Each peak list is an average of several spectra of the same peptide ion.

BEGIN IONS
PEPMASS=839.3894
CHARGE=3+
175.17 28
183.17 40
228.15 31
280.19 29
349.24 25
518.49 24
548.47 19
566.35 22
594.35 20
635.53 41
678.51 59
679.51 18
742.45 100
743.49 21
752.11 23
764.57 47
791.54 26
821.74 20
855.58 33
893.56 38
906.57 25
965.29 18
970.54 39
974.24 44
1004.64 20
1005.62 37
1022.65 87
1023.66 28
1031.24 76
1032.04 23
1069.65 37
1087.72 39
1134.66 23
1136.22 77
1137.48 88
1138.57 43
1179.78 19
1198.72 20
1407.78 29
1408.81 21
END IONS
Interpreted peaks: 175.17 is y1+ +R | 548.47 is y4+ +FIL | 635.53 is y5+ +S | 764.57 is y6+ +E | 893.56 is y7+ +E | 1022.65 is y8+ +E | 1137.48 is y9+ +D | 1407.78 is y12+ +GNV | 974.24 is y17++ | 1031.24 is y18++ +N | 1087.72 is y19++ +L | 1136.22 is y20++ +P | 1179.78 is y21++ +S | 1004.64 is y8-H2O+ | 1005.62 is y8-NH3+ | 228.15 is b3-H2O+ | 752.11 is y20-H2O+++ or y20-NH3+++ | 1023.66 is y8+ 13C | 1138.57 is y9+ 13C | 1408.81 is y12+ 13C
Proposed peptide: ASSPLNGTDHEGNVDEEESFILR, confident, 99%
Stretches of unproven order: A1-S2, G7-E11, G12-V14, F20-L22

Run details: Organism of origin: Zea mays. The spectra were recorded with HCD fragmentation. Expect fragment mass errors of up to 0.5 m/z.